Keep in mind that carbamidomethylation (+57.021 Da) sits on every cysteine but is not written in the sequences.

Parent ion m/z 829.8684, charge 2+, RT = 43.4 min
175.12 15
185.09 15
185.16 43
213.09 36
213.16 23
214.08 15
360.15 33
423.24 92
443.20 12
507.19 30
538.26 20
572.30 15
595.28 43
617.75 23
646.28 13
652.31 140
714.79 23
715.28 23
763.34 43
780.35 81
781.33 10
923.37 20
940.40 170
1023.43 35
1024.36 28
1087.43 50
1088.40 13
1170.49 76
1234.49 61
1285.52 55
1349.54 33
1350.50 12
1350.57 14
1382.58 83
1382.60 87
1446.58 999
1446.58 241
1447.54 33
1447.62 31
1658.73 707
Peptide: VIPDFM(+15.99)CQGGDFTR (almost certain)
PTMs: oxidation on M6
Molecular formula: C71H107N19O23S2
Calculated mass: 1657.7229 Da
Mass error: -0.4 ppm
Share of listed intensity explained: 85%
Neutral mass: 1657.722 Da
Assigned peaks:
| m/z | ion |
|---|---|
| 185.09 | internal PD-28 |
| 185.16 | a2 |
| 213.09 | internal PD |
| 213.16 | b2 |
| 360.15 | internal PDF |
| 423.24 | y3 |
| 507.19 | internal PDFM(+15.99) |
| 538.26 | y4 |
| 572.30 | b5 |
| 595.28 | y5 |
| 617.75 | y10(2+) |
| 652.31 | y6 |
| 714.79 | y12-18(2+) |
| 715.28 | y12-17(2+) |
| 763.34 | y7-17 |
| 780.35 | y7 |
| 923.37 | y8-17 |
| 940.40 | y8 |
| 1023.43 | y9-64 |
| 1087.43 | y9 |
| 1170.49 | y10-64 |
| 1234.49 | y10 |
| 1285.52 | y11-64 |
| 1349.54 | y11 |
| 1382.58 | y12-64 |
| 1446.58 | y12 |
| 1658.73 | precursor |

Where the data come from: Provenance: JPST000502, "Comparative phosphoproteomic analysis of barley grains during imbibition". Experimental condition: organism: Hordeum vulgare; strain: Golden Promise; material: embryo; extract: phosphopeptide enrichment (HAMMOC, titania). The protease used was trypsin. Spectra from TripleTOF 5600.